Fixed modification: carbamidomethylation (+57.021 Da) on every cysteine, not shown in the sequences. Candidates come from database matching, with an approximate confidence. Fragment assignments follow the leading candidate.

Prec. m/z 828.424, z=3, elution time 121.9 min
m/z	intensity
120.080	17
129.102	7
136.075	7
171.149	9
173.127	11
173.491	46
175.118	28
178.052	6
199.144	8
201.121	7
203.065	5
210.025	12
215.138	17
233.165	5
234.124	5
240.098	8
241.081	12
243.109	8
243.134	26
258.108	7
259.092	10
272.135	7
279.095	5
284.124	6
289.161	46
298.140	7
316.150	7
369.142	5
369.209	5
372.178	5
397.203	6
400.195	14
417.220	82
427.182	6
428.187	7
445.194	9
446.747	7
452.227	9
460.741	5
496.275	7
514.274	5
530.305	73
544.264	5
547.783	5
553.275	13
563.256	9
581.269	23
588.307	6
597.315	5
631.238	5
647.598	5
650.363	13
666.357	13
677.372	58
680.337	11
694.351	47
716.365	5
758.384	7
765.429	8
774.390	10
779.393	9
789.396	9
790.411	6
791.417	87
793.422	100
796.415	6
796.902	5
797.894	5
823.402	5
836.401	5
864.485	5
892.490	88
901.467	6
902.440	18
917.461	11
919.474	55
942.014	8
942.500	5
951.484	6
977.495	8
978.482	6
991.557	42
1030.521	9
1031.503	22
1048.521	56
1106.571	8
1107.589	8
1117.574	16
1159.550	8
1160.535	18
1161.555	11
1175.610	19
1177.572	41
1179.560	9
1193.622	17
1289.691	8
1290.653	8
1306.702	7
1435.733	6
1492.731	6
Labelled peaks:
793.42 b7
892.49 b8
791.42 y6
417.22 y3
530.31 y4
677.37 y5
1048.52 y8
919.47 y7
694.35 b6
289.16 y2
991.56 b9
1177.57 y9
175.12 y1
243.13 b2
581.27 b5
1175.61 b11-H2O
902.44 y7-NH3
1160.54 y9-NH3
1193.62 b11
120.08 Imm-F
215.14 a2
400.20 y3-NH3
666.36 a6
553.28 a5
241.08 int(EE-H2O)
680.34 y11-H2O^2+
173.13 int(SL-CO)
259.09 int(EE)
774.39 y6-NH3
171.15 int(VV-CO)
445.19 int(N[+0.9840]SLE)
452.23 int(NSHL)
563.26 b5-H2O
765.43 a7
199.14 int(VV)
1290.65 y10
1159.55 y9-H2O
243.11 int(QN)
240.10 int(EQ-H2O)
1306.70 b12
298.14 int(N[+0.9840]SL-H2O)
446.75 b8^2+
272.14 y2-NH3
316.15 int(N[+0.9840]SL)
258.11 int(EQ)
201.12 int(SL)
588.31 b11-H2O^2+
1435.73 b13
427.18 b4-NH3
203.07 int(N[+0.9840]S)
372.18 int(LEE)
597.32 b11^2+
Sequence: LENSHLVVVN[+0.9840]SLEEQNFLQNR, confident, 98%
Modified residues: deamidation on N10 | Molecular formula: C107H171N31O37 | Share of listed intensity explained: 76% | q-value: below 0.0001 | Residues the ladder does not order: L1-E2, N3-H5, N10-S11

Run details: Sample: Mus musculus. The protease used was trypsin. Note that the data were acquired on Orbitrap Fusion Lumos with HCD fragmentation.